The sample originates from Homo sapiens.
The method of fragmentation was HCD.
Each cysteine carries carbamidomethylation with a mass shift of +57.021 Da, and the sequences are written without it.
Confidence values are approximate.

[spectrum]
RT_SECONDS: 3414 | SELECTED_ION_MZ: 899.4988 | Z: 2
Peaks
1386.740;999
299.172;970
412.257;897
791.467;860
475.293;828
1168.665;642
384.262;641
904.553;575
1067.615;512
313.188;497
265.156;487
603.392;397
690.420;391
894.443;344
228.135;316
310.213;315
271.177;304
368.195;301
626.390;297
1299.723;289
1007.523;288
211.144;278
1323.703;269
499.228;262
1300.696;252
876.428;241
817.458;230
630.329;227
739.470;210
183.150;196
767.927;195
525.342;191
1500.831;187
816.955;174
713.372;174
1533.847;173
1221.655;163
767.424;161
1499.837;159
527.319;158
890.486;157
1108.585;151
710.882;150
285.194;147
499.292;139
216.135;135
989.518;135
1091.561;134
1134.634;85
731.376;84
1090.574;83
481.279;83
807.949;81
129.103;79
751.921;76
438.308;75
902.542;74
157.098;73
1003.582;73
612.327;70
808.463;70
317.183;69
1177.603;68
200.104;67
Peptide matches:
#1 VGAAISMTYITSKPIVF, secure
Calculated mass: 1796.9746 Da
Protein: Signal recognition particle receptor subunit alpha (SRPRA, P08240)
Residues: 597-613
Precursor neutral mass: 1796.983 Da
Residues whose order the peaks leave open: V1-G2
Matched peaks:
- 129.103: a2
- 157.098: b2
- 183.150: internal PI-CO
- 200.104: internal GAA
- 211.144: internal PI
- 216.135: internal SK
- 228.135: b3
- 265.156: y2
- 271.177: a4
- 299.172: b4
- 310.213: internal PIV
- 313.188: internal SKP
- 317.183: internal TSK
- 384.262: a5
- 412.257: b5
- 438.308: internal KPIV
- 475.293: y4
- 481.279: b6-H2O
- 499.292: b6
- 603.392: y5
- 612.327: b7-H2O
- 630.329: b7
- 690.420: y6
- 710.882: b14++
- 713.372: b8-H2O
- 731.376: b8
- 767.424: b15++
- 767.927: b15++ iso1
- 791.467: y7
- 807.949: b16-H2O++
- 816.955: b16++
- 817.458: b16++ iso1
- 876.428: b9-H2O
- 890.486: prec-H2O++
- 894.443: b9
- 904.553: y8
- 989.518: b10-H2O
- 1007.523: b10
- 1067.615: y9
- 1090.574: b11-H2O
- 1108.585: b11
- 1168.665: y10
- 1177.603: b12-H2O
- 1323.703: b13
- 1386.740: y12
- 1499.837: y13
- 1500.831: y13 iso1
- 1533.847: b15